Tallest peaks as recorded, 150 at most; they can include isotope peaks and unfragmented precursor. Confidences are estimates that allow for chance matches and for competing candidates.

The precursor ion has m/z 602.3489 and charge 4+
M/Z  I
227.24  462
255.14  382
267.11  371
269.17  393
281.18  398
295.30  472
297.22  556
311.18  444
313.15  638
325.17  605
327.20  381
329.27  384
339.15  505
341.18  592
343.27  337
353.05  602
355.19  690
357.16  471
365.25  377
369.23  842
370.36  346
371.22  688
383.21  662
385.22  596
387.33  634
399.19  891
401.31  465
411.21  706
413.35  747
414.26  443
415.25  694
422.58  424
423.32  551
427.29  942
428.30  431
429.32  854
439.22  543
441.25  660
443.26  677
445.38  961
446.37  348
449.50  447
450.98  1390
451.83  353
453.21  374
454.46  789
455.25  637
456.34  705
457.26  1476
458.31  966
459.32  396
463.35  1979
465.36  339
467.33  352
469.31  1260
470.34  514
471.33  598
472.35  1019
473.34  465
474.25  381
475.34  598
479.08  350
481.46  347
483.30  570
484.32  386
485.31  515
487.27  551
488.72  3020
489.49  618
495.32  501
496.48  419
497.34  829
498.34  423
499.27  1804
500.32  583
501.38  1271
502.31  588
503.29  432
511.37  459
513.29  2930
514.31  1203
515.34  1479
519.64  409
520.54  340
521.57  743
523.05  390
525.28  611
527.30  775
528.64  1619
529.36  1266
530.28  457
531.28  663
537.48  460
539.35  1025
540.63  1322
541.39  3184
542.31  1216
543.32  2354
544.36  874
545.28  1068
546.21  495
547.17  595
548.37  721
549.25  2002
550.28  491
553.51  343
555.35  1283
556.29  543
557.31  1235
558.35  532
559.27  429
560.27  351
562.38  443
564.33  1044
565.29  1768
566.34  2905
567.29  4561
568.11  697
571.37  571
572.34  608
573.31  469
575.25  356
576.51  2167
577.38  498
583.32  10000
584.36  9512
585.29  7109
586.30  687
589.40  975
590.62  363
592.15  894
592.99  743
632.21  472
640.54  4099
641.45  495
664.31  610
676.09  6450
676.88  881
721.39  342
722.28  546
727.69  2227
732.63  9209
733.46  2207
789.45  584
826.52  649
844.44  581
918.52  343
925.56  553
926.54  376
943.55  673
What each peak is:
| m/z | ion |
|---|---|
| 227.24 | b2 |
| 457.26 | b4 |
| 488.72 | y14+++ |
| 555.35 | b11-H2O++ |
| 564.33 | b11++ |
| 576.51 | y11++ |
| 640.54 | y12++ |
| 676.09 | y13++ |
| 727.69 | y21+++ |
| 732.63 | y14++ |
| 844.44 | b8 |
| 943.55 | b9 |
Peptide matches:
  LLTESVNSVIAQAPPVAQEALKK (fairly high)
Modified residues: none
Chemical formula: C107H184N28O34
Monoisotopic mass: 2405.3530 Da
Mass error: +5.6 ppm
Explained intensity: 20%
Bonds covered: 7 of 22
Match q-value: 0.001
From protein: Dystrophin (DMD, P11532)
Residues: 1216-1238

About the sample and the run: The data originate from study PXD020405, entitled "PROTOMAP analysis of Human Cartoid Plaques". Derived from Homo sapiens. Sample details: material: carotid atherosclerotic plaque tissue; clinical group: carotid atherosclerosis; method: SDS-PAGE in-gel tryptic digest, label-free LC-MS/MS; fraction: gel band 1. The peptides come from proteins digested with trypsin. Note that fragmentation was by CID. Fragment masses are of low resolution, good to about 0.5 m/z.